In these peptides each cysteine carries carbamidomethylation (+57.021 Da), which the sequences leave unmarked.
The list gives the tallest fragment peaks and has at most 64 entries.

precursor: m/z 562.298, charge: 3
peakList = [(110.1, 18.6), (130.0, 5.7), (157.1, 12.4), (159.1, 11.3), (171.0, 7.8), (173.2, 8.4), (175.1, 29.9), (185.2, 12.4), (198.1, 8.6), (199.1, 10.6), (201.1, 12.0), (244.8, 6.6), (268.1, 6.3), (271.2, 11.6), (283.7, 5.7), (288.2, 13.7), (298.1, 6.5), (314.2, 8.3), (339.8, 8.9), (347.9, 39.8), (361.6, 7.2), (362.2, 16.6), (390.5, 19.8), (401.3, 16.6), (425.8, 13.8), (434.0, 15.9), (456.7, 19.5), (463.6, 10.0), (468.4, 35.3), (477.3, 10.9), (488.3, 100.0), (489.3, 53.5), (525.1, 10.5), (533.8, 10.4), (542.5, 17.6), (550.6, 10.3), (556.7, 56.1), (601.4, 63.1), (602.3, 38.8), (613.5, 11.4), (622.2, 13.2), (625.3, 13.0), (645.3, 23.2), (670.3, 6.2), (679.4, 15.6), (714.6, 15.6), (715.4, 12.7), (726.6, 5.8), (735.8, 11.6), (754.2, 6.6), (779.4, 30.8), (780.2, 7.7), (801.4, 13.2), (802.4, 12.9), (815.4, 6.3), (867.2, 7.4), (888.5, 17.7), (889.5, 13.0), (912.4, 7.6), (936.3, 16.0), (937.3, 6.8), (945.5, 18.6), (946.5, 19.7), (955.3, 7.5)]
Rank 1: QSLNCHGSSLLSLLR (confident)
Molecular formula: C70H121N23O23S
Calculated monoisotopic mass: 1683.8726 Da
Explained intensity: 38%
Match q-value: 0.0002
Neutral mass: 1683.872 Da
Ions assigned:
175.1 y1 +R
288.2 y2 +L
488.3 y4 +SL
244.8 y4 2+
601.4 y5 +L
714.6 y6 +L
801.4 y7 +S
888.5 y8 +S
945.5 y9 +G
157.1 y1-H2O
271.2 y2-NH3
726.6 y13-H2O 2+
198.1 b2-H2O
199.1 b2-NH3
867.2 b8-NH3
477.3 b9-H2O 2+
401.3 y3 or y7 2+
779.4 y14 2+ or b7-H2O
110.1 immonium H

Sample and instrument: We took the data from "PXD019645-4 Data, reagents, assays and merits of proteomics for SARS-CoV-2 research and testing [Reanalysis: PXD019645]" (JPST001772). Peptides were produced with trypsin as the protease. Acquisition was done on Orbitrap Fusion Lumos. MS2 resolution: low (0.5 m/z tolerance).